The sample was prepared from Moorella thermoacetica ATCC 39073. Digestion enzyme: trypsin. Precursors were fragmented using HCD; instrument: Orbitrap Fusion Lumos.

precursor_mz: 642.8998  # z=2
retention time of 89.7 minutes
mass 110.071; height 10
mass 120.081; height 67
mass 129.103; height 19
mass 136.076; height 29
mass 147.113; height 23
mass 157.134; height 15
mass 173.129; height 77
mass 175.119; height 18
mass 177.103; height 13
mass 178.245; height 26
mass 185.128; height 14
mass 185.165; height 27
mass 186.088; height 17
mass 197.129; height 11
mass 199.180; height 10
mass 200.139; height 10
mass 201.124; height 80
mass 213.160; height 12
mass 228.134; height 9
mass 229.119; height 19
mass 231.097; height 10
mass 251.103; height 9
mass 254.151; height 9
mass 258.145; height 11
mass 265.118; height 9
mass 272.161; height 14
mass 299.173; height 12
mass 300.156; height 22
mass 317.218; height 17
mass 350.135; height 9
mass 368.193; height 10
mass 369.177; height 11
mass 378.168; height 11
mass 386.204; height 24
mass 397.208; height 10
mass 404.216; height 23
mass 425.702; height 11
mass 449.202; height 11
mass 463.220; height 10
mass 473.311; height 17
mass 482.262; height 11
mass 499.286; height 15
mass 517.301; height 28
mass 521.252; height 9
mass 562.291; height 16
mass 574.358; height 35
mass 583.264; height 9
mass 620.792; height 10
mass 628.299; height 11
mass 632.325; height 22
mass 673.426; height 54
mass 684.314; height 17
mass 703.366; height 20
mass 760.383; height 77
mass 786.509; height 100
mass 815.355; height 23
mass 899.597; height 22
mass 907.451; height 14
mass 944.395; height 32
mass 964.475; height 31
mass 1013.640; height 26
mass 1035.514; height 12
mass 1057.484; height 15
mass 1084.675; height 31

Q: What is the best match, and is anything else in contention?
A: SLANILVTGVGIK (near certain)

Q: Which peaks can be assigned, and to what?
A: 129.103: y1-H2O, 147.113: y1, 157.134: int. LA-CO, 173.129: a2, 185.128: int. LA, 185.165: int. LV-CO, 186.088: int. AN, 200.139: int. NI-CO, 201.124: b2, 213.160: int. LV, 228.134: int. NI, 254.151: b3-H2O, 258.145: int. VTG, 272.161: b3, 299.173: int. LAN, 317.218: y3, 368.193: b4-H2O, 369.177: b4-NH3, 386.204: b4, 473.311: y5, 482.262: b5-NH3, 499.286: b5, 574.358: y6, 673.426: y7, 786.509: y8, 899.597: y9, 1013.640: y10, 1084.675: y11